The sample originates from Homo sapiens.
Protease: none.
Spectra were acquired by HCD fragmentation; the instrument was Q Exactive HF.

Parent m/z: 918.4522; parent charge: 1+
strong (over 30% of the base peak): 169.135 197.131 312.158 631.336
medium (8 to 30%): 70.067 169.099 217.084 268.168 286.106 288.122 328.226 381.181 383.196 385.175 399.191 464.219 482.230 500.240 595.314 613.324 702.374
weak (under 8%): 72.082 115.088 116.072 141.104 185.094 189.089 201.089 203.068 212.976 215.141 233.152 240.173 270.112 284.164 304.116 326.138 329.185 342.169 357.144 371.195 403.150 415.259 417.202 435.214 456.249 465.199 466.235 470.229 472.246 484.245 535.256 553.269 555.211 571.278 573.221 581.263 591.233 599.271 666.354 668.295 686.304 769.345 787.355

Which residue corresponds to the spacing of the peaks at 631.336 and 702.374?
That is a gap of 71.038, so it matches alanine (A) (residue mass 71.037).

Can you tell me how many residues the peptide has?
Length: 9 residues.

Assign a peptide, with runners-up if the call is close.
SEAPVDSTL
Certainty: near certain

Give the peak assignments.
312.158 internal PVD, 631.336 y6, 399.191 internal PVDS, 383.196 internal APVD, 288.122 b3, 385.175 b4, 70.067 immonium P, 217.084 b2, 500.240 internal PVDST, 702.374 y7, 268.168 internal APV, 286.106 internal DST-H2O, 613.324 y6-H2O, 484.245 b5, 215.141 y2-H2O, 304.116 internal DST, 72.082 immonium V, 233.152 y2, 686.304 b7, 456.249 a5, 417.202 y4-H2O, 189.089 a2, 599.271 b6, 581.263 b6-H2O, 466.235 b5-H2O, 571.278 a6, 668.295 b7-H2O, 769.345 b8-H2O, 435.214 y4, 787.355 b8

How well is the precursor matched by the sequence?
Calculated m/z 918.4415 implies an error of +11.7 ppm.

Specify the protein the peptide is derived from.
Glutamine and serine-rich protein 1 (QSER1, Q2KHR3), residues 991 to 999.